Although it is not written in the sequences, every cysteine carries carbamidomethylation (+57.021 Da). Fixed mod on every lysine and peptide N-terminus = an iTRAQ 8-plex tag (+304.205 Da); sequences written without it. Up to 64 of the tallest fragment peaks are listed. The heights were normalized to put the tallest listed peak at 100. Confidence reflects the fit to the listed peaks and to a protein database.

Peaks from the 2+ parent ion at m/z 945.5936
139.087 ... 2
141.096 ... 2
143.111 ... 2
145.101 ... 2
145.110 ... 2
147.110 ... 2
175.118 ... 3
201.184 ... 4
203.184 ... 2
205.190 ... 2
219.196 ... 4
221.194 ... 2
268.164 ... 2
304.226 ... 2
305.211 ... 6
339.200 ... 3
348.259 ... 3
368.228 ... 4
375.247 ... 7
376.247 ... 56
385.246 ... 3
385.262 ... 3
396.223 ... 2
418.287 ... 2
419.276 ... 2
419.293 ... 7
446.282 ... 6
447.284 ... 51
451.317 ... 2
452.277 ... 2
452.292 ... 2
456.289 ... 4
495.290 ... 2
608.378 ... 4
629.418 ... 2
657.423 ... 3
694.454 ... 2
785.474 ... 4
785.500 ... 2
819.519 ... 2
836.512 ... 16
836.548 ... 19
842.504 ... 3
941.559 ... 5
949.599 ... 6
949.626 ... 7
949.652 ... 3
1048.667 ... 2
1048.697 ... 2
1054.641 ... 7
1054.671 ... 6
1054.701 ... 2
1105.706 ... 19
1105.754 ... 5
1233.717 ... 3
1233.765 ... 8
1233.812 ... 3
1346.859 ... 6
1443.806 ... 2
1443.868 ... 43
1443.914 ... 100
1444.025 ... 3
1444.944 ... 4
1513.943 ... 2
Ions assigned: 175.118 [y1] | 268.164 [internal LPG] | 305.211 [tag ion] | 339.200 [internal PLQ] | 348.259 [a1] | 368.228 [y3-NH3] | 376.247 [b1] | 385.262 [y3] | 396.223 [internal PLQG] | 419.293 [a2] | 447.284 [b2] | 456.289 [y4] | 495.290 [internal PLQGV] | 608.378 [internal PLQGVL] | 657.423 [b4] | 785.474 [b5] | 819.519 [y8-NH3] | 836.548 [y8] | 842.504 [b6] | 941.559 [b7] | 949.626 [y9] | 1048.697 [y10] | 1054.641 [b8] | 1105.706 [y11] | 1233.765 [y12] | 1346.859 [y13] | 1443.914 [y14]
Candidate: AAPLQGVLPGLLAPLR
Chance of being right: 0.99
Could also be: n/a
Modified residues: only the fixed ones
Monoisotopic mass: 1889.1769 Da
Precursor mass error: -2.3 ppm
From protein: Collagen type VI alpha 3 chain (COL6A3, A0ABI7X184)
Stretches of unproven order: P9-L12, P14-L15

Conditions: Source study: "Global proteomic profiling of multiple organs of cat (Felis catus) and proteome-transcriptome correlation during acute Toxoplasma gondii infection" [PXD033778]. The sample was sourced from Felis catus. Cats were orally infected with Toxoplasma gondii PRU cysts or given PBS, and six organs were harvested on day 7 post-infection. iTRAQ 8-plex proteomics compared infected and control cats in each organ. Cleavage enzyme: trypsin. Instrument used: TripleTOF 5600.